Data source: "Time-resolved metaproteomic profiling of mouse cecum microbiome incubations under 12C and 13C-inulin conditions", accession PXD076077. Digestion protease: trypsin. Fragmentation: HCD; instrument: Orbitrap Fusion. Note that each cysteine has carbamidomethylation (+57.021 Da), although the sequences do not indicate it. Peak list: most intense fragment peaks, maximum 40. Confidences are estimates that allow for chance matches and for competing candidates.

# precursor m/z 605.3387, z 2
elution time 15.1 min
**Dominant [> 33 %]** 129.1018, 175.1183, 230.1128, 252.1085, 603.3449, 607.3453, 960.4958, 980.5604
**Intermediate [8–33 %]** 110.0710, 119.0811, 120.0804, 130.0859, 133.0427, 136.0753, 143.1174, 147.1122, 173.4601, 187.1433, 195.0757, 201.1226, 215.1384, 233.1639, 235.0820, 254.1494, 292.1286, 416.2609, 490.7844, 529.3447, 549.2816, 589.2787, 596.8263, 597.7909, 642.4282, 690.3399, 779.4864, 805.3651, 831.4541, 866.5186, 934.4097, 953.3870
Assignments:
175.12	y1
416.26	y3
529.34	y4
642.43	y5
779.49	y6
866.52	y7
980.56	y8
490.78	y8++
230.11	b2
596.83	precursor-NH3++
110.07	immonium H
Top hit: TQNSHILQIR (almost certain, 99%)
Modified residues: none; Molecular formula: C51H88N18O16; Theoretical neutral mass: 1208.6626 Da; Explained intensity: 30%; Cleavages seen: 7 of 9; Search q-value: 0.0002; Observed mass: 1208.663 Da; Stretches of unproven order: T1-Q2, Q8-I9